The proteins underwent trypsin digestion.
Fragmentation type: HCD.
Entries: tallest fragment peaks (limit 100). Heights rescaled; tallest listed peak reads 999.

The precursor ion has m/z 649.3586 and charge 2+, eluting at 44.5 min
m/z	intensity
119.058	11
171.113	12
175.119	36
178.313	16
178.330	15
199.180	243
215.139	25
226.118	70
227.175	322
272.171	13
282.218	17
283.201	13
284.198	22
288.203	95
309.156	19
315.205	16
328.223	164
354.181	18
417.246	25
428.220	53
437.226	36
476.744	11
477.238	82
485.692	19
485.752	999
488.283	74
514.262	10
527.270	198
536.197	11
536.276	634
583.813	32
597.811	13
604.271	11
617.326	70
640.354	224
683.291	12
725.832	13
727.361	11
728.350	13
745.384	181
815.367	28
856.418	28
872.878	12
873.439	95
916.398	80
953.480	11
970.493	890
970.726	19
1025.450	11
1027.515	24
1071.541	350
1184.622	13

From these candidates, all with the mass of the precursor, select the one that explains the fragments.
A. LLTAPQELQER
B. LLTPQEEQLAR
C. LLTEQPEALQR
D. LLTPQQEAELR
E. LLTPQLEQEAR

D fits best. Matched b and y fragment ions: 8 for A, 11 for B, 8 for C, 15 for D and 11 for E.

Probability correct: 99%
What each peak is:
175.12	y1
199.18	a2
215.14	internal LT
226.12	internal PQ
227.18	b2
288.20	y2
328.22	b3
417.25	y3
428.22	y7-H2O++
437.23	y7++
476.74	y8-H2O++
477.24	y8-NH3++
485.75	y8++
488.28	y4
527.27	y9-H2O++
536.28	y9++
583.81	y10-H2O++
617.33	y5
640.35	precursor-H2O++
745.38	y6
856.42	y7-NH3
873.44	y7
970.49	y8
1071.54	y9
1184.62	y10